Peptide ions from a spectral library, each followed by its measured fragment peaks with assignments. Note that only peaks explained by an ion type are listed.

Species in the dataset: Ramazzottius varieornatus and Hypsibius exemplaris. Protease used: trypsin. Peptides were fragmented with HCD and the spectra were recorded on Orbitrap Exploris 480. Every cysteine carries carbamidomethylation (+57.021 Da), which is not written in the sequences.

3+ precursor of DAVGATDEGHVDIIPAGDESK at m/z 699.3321
157.0972 7 VG internal, 159.0764 42 a2, 187.0713 54 b2,
234.1451 16 y2, 244.0929 3 AGD internal, 258.1454 4 a3,
286.1392 10 b3, 341.1466 6 PAGD internal, 343.1615 7 b4,
345.1762 4 y3-H2O, 352.1673 11 y7²⁺, 363.1873 8 y3,
470.1904 7 PAGDE internal, 478.2162 3 y4, 535.2341 9 y5,
557.2247 3 PAGDES internal, 606.2731 6 y6, 640.8265 3 y12²⁺,
685.3212 7 y7-H2O, 703.3257 100 y7, 733.8610 4 y14²⁺,
791.3738 3 y15²⁺, 791.8758 4 y15²⁺ 13C, 816.4094 14 y8,
841.8948 12 y16²⁺, 877.4167 10 y17²⁺, 896.9272 6 y18-H2O²⁺,
897.4291 8 y18-H2O²⁺ 13C, 905.9271 49 y18²⁺, 929.4994 6 y9,
955.4637 7 y19²⁺, 1044.5195 19 y10, 1143.5854 11 y11,
1167.5011 3 b12, 1337.6787 3 y13, 1448.7000 3 y14-H2O
Confidence: 0.99

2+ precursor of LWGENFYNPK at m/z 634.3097
136.0759 5 imm(Y), 147.1126 8 y1, 159.0915 28 imm(W),
244.1644 20 y2, 272.1758 43 a2, 300.1706 18 b2,
301.1146 4 GEN internal, 341.1844 8 y3-NH3, 358.2102 20 y3,
521.2702 8 y4, 569.2621 8 y9-NH3²⁺, 668.3431 7 y5,
765.3571 6 y6-NH3, 782.3954 9 y6, 911.4275 8 y7,
968.4451 100 y8, 1154.5248 14 y9
Confidence: 0.99